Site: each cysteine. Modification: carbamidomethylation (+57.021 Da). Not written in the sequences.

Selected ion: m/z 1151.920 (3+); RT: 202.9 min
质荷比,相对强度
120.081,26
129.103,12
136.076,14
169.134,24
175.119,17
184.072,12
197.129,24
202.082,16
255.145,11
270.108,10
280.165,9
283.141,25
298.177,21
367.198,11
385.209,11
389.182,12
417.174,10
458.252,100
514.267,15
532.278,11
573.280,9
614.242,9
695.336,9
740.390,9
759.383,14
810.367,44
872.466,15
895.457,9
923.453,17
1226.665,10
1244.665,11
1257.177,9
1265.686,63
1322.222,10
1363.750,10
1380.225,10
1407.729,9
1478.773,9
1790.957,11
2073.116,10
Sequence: PVTSFYDIPASASVNIGQLEHQLILSVDPWR via the M+1 peak [0.85] or anything else [0.15]
Modified residues: none; Formula: C158H242N40O47; Matched intensity: 72%; Protein's organism: Homo sapiens; Neutral mass: 3452.738 Da (M+1 peak); Order taken from the database: P1-V2, P9-I16, G17-E20, H21-I24, S26-V27, P29-W30
Matched peaks:
175.119  y1
458.252  y3
573.280  y4
759.383  y6
872.466  y7
1363.750  y11
1790.957  y15
1265.686  y23 2+
1322.222  y24 2+
197.129  b2
298.177  b3
385.209  b4
532.278  b5
695.336  b6
810.367  b7
923.453  b8
280.165  b3-H2O
367.198  b4-H2O
514.267  b5-H2O
169.134  a2
895.457  a8
120.081  imm. F
136.076  imm. Y

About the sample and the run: Taxonomy: Homo sapiens. Sample conditions: run type: fraction series; strain: HEK293; material: cells; dose: 250 µg peptide; fraction: 03. Enzyme: trypsin. Method used for fragmentation: HCD.